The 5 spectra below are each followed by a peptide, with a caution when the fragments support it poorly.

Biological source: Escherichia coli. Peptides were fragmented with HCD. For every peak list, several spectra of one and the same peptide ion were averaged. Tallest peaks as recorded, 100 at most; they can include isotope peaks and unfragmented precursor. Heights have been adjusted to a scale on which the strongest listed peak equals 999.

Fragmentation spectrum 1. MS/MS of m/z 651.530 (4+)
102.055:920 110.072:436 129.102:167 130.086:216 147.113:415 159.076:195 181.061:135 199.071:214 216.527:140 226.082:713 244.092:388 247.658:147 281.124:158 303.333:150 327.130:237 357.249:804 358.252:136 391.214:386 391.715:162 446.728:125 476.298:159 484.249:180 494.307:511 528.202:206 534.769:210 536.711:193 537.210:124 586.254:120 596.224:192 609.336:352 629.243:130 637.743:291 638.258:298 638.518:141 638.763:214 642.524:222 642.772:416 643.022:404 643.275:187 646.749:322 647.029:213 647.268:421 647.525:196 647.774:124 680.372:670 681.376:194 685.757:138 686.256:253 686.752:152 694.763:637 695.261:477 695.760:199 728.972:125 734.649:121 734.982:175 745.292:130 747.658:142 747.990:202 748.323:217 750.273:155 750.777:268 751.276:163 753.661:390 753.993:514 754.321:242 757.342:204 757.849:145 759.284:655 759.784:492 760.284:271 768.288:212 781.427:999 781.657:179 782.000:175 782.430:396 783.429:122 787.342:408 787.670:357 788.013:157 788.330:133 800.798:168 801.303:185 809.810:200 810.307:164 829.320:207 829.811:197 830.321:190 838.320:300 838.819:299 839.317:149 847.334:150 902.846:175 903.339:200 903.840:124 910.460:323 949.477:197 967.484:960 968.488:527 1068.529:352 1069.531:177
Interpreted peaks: {"781.427": "y7", "967.484": "y9", "102.055": "a1", "357.249": "y3", "226.082": "b2-H2O", "680.372": "y6", "759.284": "b14-H2O++", "694.763": "b13-H2O++", "968.488": "y9 13C", "753.993": "y21+++ 13C", "494.307": "y4", "759.784": "b14-H2O++ 13C", "695.261": "b13-H2O++ 13C", "110.072": "H immonium", "647.268": "parent-NH3++++", "147.113": "y1", "787.342": "y22+++", "782.430": "y7 13C", "753.661": "y21+++", "244.092": "b2", "391.214": "y7++", "787.670": "y22+++ 13C", "609.336": "y5", "1068.529": "y10", "910.460": "y8", "646.749": "b12++", "637.743": "b12-H2O++", "760.284": "b14-H2O++ 13C2", "754.321": "y21+++ 13C2", "327.130": "b3-H2O", "130.086": "y1-NH3", "647.029": "parent-H2O++++", "768.288": "b14++", "534.769": "y10++", "757.342": "y14++", "903.339": "b17-H2O++ 13C", "809.810": "b15-H2O++", "695.760": "b13-H2O++ 13C2", "949.477": "y9-H2O", "647.525": "parent-NH3++++ 13C", "159.076": "TG internal", "681.376": "y6 13C", "536.711": "b10-H2O++", "484.249": "y9++", "1069.531": "y10 13C", "734.982": "y20+++ 13C", "902.846": "b17-H2O++", "129.102": "y1-H2O", "810.307": "b15-H2O++ 13C", "391.715": "y7++ 13C", "476.298": "y4-H2O", "788.013": "y22+++ 13C2", "247.658": "y4++", "757.849": "y14++ 13C", "358.252": "y3 13C", "446.728": "y8-H2O++", "647.774": "parent-NH3++++ 13C2", "903.840": "b17-H2O++ 13C2", "537.210": "b10-H2O++ 13C", "783.429": "y7 13C2", "734.649": "y20+++"}
Top hit: ENTGGNQHHN[Deamidated]SDNETGETADHPIK (uncertain); ENTGGN[Deamidated]QHHNSDNETGETADHPIK (outside chance)

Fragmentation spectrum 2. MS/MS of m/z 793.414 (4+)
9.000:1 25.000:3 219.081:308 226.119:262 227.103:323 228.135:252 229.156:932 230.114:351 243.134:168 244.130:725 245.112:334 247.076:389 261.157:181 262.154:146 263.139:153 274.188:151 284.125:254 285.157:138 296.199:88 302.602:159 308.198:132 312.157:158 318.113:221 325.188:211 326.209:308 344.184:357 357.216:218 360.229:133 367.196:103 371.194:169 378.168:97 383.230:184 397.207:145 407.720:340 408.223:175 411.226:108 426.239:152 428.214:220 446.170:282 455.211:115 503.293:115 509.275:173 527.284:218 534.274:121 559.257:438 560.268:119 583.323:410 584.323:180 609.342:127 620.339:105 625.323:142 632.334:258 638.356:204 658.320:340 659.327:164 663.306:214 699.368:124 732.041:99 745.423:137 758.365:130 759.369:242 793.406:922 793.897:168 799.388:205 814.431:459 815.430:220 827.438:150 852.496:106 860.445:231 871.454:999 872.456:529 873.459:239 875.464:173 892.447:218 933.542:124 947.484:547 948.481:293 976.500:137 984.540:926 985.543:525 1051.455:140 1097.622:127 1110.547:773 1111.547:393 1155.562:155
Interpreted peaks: {"871.454": "y8", "984.540": "y9", "793.406": "parent++++", "244.130": "y2-NH3", "872.456": "y8 13C", "985.543": "y9 13C", "814.431": "y7", "559.257": "b5", "247.076": "b2", "407.720": "y7++", "658.320": "b6", "219.081": "a2", "446.170": "b4", "284.125": "GPE internal", "759.369": "b7", "873.459": "y8 13C2", "318.113": "b3", "815.430": "y7 13C", "325.188": "PNI internal", "261.157": "y2", "408.223": "y7++ 13C", "659.327": "b6 13C", "426.239": "TPNI internal", "397.207": "LGPE internal", "360.229": "y3", "1097.622": "y10", "699.368": "y6-H2O", "560.268": "b5 13C", "455.211": "PEEV internal"}
Top hit: DMAQLVTPNITLIN[Deamidated]TMTNTILGPEEVVNK (outside chance); DMAQLVTPN[Deamidated]ITLINTMTNTILGPEEVVNK (outside chance); DMAQLVTPNITLINTMTN[Deamidated]TILGPEEVVNK (outside chance)

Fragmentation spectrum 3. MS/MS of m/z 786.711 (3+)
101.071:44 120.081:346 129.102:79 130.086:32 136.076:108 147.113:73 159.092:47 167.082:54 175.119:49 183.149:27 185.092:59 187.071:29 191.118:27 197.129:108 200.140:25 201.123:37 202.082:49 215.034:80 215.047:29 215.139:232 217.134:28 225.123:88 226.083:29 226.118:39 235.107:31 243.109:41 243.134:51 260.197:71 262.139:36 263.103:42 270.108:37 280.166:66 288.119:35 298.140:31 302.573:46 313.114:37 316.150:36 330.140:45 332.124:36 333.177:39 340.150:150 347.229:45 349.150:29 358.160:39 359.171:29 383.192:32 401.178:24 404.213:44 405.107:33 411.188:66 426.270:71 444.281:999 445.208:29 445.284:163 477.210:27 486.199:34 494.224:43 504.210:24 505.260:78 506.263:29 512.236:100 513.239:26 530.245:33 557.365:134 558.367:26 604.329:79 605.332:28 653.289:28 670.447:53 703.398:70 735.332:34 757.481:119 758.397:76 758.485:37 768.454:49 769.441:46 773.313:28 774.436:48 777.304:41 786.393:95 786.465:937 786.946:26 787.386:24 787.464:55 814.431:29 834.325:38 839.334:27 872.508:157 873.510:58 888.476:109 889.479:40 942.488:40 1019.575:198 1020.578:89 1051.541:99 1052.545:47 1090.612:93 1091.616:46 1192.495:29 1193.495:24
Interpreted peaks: {"444.281": "y4", "120.081": "F immonium", "215.139": "a2", "1019.575": "y9", "445.284": "y4 13C", "872.508": "y8", "340.150": "b3-H2O", "557.365": "y5", "757.481": "y7", "512.236": "b5-H2O", "1090.612": "y10", "1020.578": "y9 13C", "225.123": "b2-H2O", "129.102": "y1-H2O", "147.113": "y1", "260.197": "y2", "426.270": "y4-H2O", "411.188": "b4-H2O", "185.092": "PS internal", "873.510": "y8 13C", "167.082": "PS-H2O internal", "670.447": "y6", "243.134": "b2", "1091.616": "y10 13C", "347.229": "y3", "101.071": "Q immonium", "263.103": "FD internal", "358.160": "b3", "758.485": "y7 13C", "201.123": "SL internal", "270.108": "DAT-H2O internal", "316.150": "DSL internal", "288.119": "DAT internal", "530.245": "b5", "130.086": "y1-NH3", "235.107": "FS internal", "298.140": "DSL-H2O internal", "187.071": "DA internal", "773.313": "b7-H2O", "558.367": "y5 13C", "513.239": "b5-H2O 13C"}
Top hit: EIDATC[Carbamidomethyl]TFSN[Deamidated]QAFDSLIPSLK (secure)

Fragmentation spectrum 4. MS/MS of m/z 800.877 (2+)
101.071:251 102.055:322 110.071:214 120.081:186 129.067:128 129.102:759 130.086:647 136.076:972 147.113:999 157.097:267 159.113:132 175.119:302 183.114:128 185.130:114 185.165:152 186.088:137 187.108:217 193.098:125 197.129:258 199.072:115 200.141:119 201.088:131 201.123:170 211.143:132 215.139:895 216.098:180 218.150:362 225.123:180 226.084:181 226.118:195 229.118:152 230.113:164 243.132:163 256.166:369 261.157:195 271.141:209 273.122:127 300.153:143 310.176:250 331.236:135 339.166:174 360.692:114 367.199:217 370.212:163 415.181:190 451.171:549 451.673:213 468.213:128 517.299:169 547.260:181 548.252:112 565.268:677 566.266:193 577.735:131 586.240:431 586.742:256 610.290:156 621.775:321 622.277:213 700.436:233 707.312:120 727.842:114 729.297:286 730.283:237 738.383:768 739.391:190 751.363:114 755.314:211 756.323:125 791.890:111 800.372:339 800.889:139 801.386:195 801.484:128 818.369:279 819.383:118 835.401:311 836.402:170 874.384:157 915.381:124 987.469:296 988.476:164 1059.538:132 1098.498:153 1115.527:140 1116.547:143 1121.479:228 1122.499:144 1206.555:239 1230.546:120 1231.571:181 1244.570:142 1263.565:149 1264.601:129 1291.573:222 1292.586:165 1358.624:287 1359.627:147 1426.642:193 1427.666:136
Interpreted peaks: {"147.113": "y1", "136.076": "Y immonium", "215.139": "a2", "129.102": "y1-H2O", "130.086": "y1-NH3", "102.055": "a1", "987.469": "y8", "1358.624": "y11", "101.071": "Q immonium", "310.176": "y2", "1121.479": "b9", "1291.573": "b11", "367.199": "y3", "225.123": "b2-H2O", "339.166": "b3-H2O", "1292.586": "b11 13C", "988.476": "y8 13C", "243.132": "b2", "874.384": "y7", "1098.498": "y9-NH3", "1263.565": "a11", "1359.627": "y11 13C", "1122.499": "b9 13C", "1116.547": "y9 13C", "1244.570": "y10", "1115.527": "y9", "468.213": "b4-H2O", "727.842": "y12-NH3++"}
Top hit: ELNEQLEENLGYK plus a sodium ion in place of a proton (+21.982 Da), site not determined (secure)

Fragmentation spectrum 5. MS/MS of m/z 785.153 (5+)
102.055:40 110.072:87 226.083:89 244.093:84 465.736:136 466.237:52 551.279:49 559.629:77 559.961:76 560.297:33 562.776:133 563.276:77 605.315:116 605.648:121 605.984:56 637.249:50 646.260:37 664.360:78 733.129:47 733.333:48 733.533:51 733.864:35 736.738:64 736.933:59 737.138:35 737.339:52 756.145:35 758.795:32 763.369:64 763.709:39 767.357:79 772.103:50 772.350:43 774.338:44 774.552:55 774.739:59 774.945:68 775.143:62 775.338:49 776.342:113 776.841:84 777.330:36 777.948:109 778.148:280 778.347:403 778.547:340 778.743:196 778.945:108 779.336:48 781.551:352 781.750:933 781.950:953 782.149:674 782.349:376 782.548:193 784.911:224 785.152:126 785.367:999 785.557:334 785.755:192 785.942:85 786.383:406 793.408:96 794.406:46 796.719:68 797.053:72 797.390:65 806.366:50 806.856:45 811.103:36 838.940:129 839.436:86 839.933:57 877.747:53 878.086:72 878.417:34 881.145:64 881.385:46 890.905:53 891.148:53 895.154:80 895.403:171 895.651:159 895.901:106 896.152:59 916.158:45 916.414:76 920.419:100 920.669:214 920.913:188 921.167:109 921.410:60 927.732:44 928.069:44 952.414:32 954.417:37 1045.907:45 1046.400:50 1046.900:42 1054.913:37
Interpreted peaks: {"781.950": "parent-NH3^5 13C", "781.750": "parent-NH3^5", "782.149": "parent-NH3^5 13C2", "782.349": "parent-NH3^5 13C3", "781.551": "parent-H2O^5", "465.736": "y8++", "562.776": "y10++", "838.940": "y15++", "785.152": "parent^5", "605.648": "y16+++ 13C", "605.315": "y16+++", "793.408": "y7", "226.083": "b2-H2O", "110.072": "H immonium", "839.436": "y15++ 13C", "244.093": "b2", "664.360": "y6", "563.276": "y10++ 13C", "559.629": "y15+++", "559.961": "y15+++ 13C", "797.053": "y22+++ 13C", "878.086": "y24+++ 13C", "796.719": "y22+++", "797.390": "y22+++ 13C2", "839.933": "y15++ 13C2", "605.984": "y16+++ 13C2", "877.747": "y24+++", "466.237": "y8++ 13C", "1046.400": "b20-H2O++ 13C", "637.249": "b12-H2O++", "551.279": "y5", "794.406": "y7 13C", "1045.907": "b20-H2O++", "1046.900": "b20-H2O++ 13C2", "102.055": "a1", "646.260": "b12++", "1054.913": "b20++", "878.417": "y24+++ 13C2", "560.297": "y15+++ 13C2", "758.795": "b14-H2O++", "952.414": "b27+++"}
Top hit: ENTGGNQHHNSDNETGETADHPIKVN[Deamidated]GHHEITSTSR (probable)